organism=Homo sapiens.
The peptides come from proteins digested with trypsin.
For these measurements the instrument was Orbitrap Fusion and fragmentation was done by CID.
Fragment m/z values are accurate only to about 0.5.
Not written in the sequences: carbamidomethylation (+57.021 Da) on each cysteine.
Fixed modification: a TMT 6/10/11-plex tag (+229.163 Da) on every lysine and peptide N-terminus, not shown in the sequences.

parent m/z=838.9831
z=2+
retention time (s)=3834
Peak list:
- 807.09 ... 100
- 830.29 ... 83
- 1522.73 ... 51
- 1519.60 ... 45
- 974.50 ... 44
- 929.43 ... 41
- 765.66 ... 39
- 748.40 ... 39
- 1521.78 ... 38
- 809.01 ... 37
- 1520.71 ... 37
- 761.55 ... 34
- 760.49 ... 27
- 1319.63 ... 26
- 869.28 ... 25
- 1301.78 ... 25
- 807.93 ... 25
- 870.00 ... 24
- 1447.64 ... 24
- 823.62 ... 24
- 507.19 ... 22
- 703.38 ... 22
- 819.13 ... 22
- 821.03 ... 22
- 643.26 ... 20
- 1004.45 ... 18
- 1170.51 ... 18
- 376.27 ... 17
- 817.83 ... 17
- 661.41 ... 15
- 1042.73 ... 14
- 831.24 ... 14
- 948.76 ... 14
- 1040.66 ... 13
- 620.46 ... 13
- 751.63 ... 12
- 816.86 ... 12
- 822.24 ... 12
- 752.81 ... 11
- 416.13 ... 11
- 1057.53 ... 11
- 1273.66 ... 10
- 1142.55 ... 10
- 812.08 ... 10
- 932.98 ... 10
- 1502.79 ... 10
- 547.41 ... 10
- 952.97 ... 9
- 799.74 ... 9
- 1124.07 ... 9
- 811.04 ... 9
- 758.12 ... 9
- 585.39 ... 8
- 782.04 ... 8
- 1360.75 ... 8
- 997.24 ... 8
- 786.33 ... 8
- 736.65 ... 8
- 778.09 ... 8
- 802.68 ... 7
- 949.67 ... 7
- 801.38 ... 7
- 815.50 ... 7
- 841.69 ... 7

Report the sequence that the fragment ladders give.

Precursor at m/z 838.9831 and 2+, hence neutral mass 1675.952 Da.

y ladder (C-terminus first), start = water + proton (19.018):
y1 376.27: +357.25 = K(+229.16)
y2 507.19: +130.92 = M
y3 620.46: +113.27 = L/I
y4 748.40: +127.94 = Q
y6 974.50: +226.10 = possibly E + P, or L/I + L/I (order not shown)
y 1360.75: +386.25 = a gap, left open
From the final y ion to the full peptide (MH+): 316.21 = S with the terminal +229.16

b ions: N-terminus first, starting mass one proton (1.007):
b 416.13: +415.12 = possibly W, or A + D, or E + G, or S + V, after taking off the terminal +229.16 (order not shown)
b 547.41: +131.28 = M
b 703.38: +155.97 = R
b 929.43: +226.05 = possibly E + P, or L/I + L/I (order not shown)
b 1057.53: +128.10 = Q
b 1170.51: +112.98 = L/I
b 1301.78: +131.27 = M
Gap between the last b ion and the whole peptide (MH+, less water): 357.17 = K(+229.16)

Given the precursor mass, the b ion at 416.13 and the y ion at 1360.75 break bonds that are 98.91 apart: V

What the steps support is SVMR<gap 226.05>QLMK; they leave the rest open. L is written for L/I.

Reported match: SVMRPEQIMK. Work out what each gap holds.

226.05: PE, 226.095 by calculation
Calculated mass 1675.952 Da; observed 1675.952 Da.

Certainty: 99%
Peak identities: prec-H2O^2+ = 830.29; y6 = 974.50; b6 = 929.43; y4 = 748.40; b9 = 1301.78; y2 = 507.19; b4 = 703.38; b8 = 1170.51; y1 = 376.27; y3 = 620.46; b2 = 416.13; b7 = 1057.53; a9 = 1273.66; b3 = 547.41; y9 = 1360.75